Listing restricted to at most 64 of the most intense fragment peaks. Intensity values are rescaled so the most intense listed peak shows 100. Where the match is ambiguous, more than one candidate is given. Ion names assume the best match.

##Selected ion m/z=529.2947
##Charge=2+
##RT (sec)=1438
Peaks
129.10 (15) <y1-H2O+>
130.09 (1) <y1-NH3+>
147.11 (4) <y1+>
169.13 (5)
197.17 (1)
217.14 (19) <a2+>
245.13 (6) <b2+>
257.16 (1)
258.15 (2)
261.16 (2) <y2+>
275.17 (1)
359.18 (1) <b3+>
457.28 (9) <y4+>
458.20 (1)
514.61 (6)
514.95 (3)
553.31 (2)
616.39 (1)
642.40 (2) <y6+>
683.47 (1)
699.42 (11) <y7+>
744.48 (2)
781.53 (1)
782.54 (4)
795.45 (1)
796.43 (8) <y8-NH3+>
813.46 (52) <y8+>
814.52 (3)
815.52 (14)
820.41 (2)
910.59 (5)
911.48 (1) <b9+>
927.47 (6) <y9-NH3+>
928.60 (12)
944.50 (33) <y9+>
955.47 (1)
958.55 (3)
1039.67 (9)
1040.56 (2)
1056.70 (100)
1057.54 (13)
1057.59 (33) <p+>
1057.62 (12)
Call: IMNGGKPVNK 0.99
Mods: none
Formula: C45H80N14O13S
Error: -0.1 ppm
Share of listed intensity explained: 49%
Backbone bonds with an ion: 7 of 9
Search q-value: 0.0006
Source protein: Fibroblast growth factor 14 (FGF14, Q92915)
Order not fixed by the main ion series: G5-K6, P7-V8

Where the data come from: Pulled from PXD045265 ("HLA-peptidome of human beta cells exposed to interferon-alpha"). Material from Homo sapiens was analysed. Take into account that no protease digestion was applied to these peptides. MS/MS acquired on Q Exactive HF.